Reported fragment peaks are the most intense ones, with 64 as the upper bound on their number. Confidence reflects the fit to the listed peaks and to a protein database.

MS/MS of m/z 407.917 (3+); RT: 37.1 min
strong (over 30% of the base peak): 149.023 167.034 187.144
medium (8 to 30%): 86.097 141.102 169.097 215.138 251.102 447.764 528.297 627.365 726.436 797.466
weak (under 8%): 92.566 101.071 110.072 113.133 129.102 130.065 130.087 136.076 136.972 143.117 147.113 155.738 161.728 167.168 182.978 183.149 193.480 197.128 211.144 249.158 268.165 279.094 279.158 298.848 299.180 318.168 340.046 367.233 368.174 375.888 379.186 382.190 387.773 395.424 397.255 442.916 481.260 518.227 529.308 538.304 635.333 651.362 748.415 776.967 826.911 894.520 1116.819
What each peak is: imm L/I = 86.097, imm H = 110.072, y1-H2O = 129.102, y1-NH3 = 130.087, y1 = 147.113, a2 = 187.144, b2-H2O = 197.128, b2 = 215.138, internal-PAV = 268.165, y8³⁺ = 298.848, internal-PAVV = 367.233, internal-VMH = 368.174, internal-MHL = 382.190, y3 = 397.255, y8²⁺ = 447.764, internal-VMHL = 481.260, y4 = 528.297, b10-H2O²⁺ = 529.308, y5 = 627.365, internal-PAVVMH = 635.333, y6 = 726.436, y7 = 797.466, y8 = 894.520
Proposed peptides:
#1 TLLPAVVMHLK (confidence 0.99)
Modifications: none | Theoretical neutral mass: 1220.7315 Da | Explained intensity: 43% | Bond coverage: 8 of 10 | Neutral mass: 1220.729 Da | Order taken from the database: T1-L2, H9-L10

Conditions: Sampled organism(s): Homo sapiens. Method used for fragmentation: HCD.